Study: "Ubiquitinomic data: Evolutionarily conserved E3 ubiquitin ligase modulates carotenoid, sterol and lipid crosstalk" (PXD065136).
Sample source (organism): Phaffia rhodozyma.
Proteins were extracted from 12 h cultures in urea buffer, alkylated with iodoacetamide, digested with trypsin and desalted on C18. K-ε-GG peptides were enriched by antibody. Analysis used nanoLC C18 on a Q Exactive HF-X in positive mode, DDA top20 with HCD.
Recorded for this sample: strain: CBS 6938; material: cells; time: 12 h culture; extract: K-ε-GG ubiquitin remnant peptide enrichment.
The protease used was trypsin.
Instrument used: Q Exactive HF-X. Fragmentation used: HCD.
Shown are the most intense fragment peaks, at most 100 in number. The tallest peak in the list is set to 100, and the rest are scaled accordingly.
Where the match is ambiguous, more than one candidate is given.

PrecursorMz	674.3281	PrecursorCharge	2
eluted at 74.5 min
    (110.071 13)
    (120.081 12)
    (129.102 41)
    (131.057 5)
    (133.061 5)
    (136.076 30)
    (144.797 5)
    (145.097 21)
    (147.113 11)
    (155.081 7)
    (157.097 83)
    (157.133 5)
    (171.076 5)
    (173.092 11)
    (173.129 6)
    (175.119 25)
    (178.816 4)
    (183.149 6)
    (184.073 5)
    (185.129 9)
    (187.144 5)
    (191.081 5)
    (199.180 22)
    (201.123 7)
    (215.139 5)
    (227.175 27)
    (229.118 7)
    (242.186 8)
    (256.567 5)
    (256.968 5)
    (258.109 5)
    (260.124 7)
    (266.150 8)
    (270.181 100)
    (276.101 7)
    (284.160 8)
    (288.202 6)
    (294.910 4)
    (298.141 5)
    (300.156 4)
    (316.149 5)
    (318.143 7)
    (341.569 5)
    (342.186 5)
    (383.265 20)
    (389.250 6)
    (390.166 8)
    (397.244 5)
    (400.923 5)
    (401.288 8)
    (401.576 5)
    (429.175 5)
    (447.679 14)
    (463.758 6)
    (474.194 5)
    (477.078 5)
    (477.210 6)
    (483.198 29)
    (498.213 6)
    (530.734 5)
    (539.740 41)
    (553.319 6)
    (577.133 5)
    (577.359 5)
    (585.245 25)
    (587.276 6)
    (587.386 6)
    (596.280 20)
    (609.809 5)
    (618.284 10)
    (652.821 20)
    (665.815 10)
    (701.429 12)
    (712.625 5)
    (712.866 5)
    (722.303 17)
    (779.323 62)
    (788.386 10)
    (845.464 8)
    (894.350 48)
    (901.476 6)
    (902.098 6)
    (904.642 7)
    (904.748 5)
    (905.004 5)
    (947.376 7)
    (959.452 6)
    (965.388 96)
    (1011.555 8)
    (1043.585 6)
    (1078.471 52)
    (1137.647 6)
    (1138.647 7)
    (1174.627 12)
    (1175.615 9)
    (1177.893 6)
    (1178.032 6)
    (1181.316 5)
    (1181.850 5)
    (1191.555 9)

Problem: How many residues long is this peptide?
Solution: The peptide is 11 residues long.

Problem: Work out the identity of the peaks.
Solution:
y1 +R	175.119
y3 +C[+57.0215]Y	498.213
y4 +S	585.245
y5 +H	722.303
y6 +G	779.323
y6^2	390.166
y7 +D	894.350
y7^2	447.679
y8 +A	965.388
y8^2	483.198
y9 +L	1078.471
y9^2	539.740
y10 +L	1191.555
y10^2	596.280
b1 +[+43.0058]-L	157.097
b2 +L	270.181
b3 +L	383.265
b10^2	587.276
y8-H2O	947.376
y8-H2O^2	474.194
y9-H2O^2	530.734
a1	129.102
a2	242.186
prec-NH3^2	665.815
int LA-CO	157.133
int LA	185.129
int LL-CO	199.180
int LL	227.175
int LAD	300.156
immonium H	110.071
immonium Y	136.076

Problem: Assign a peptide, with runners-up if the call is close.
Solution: [+43.0058]-LLLADGHSC[+57.0215]YR - 90%

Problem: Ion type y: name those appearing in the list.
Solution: y1, y3, y4, y5, y6, y7, y8, y9 and y10.

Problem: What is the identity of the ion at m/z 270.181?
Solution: m/z 270.181 is assigned as b2, that is, the first 2 residues (LL), charge 1+.

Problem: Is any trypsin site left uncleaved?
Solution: Zero.

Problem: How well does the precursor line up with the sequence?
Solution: Against the calculated m/z of 674.3273, the error is +1.1 ppm.